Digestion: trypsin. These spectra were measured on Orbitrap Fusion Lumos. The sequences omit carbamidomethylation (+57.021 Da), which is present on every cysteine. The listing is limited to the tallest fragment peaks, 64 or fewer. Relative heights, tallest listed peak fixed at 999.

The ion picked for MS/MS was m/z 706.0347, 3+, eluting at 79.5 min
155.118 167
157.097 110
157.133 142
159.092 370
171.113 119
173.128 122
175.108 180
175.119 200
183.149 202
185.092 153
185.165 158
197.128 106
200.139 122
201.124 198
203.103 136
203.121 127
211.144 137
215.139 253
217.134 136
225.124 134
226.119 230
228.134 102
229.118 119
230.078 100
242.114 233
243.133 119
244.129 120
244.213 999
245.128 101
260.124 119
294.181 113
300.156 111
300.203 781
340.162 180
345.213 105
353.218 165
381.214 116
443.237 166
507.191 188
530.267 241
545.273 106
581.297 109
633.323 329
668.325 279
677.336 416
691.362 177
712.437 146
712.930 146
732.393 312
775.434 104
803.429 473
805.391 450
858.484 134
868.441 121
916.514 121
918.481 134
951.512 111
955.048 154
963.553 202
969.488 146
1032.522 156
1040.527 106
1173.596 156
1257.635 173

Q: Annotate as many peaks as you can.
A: 175.119 y1 +R | 443.237 y4 +PNG | 530.267 y5 +S | 677.336 y6 +F | 805.391 y7 +Q | 918.481 y8 +I | 1032.522 y9 +N | 1257.635 y11 +PQ | 243.133 b2 +EL | 300.156 b3 +G | 225.124 b2-H2O | 381.214 b4-H2O | 215.139 a2 | 340.162 internal PQN

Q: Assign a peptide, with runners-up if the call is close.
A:
  ELGVVDVFPQNIQFSPNGR (prob. 99%)

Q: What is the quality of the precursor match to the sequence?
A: Theoretical m/z = 706.0322, thus error = +3.5 ppm.

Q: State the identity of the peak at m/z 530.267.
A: The ion observed at m/z 530.267 is y5. It represents the last 5 residues (SPNGR), charge 1+.

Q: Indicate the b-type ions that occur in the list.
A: b2 and b3.